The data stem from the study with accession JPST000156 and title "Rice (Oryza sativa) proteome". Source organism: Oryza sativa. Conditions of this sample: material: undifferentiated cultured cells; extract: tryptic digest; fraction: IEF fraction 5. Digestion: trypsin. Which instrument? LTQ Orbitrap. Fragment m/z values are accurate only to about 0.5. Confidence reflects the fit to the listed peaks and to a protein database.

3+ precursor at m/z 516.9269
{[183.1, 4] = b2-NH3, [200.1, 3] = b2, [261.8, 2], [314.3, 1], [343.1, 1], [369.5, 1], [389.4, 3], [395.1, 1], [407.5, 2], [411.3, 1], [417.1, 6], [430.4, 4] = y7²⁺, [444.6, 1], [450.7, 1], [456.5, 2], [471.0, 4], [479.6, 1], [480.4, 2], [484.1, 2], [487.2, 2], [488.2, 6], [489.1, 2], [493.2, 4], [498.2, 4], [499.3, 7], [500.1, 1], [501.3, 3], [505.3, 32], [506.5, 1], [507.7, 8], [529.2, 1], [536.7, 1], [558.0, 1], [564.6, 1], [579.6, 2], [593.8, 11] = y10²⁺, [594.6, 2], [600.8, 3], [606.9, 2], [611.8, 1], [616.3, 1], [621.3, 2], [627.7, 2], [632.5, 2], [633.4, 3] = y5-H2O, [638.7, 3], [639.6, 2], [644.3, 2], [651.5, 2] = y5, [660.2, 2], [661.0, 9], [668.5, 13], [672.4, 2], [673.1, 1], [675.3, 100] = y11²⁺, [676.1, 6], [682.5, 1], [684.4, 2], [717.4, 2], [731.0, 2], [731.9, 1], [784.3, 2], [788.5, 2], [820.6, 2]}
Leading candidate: AQYNNVAHFLESR (0.99)
Molecular formula: C68H101N21O21
Calculated mass: 1547.7481 Da
Precursor error: +7.0 ppm
Intensity explained: 42%
Neutral mass: 1547.759 Da
Order not fixed by the main ion series: A1-Q2, N4-V6, A7-H8, F9-R13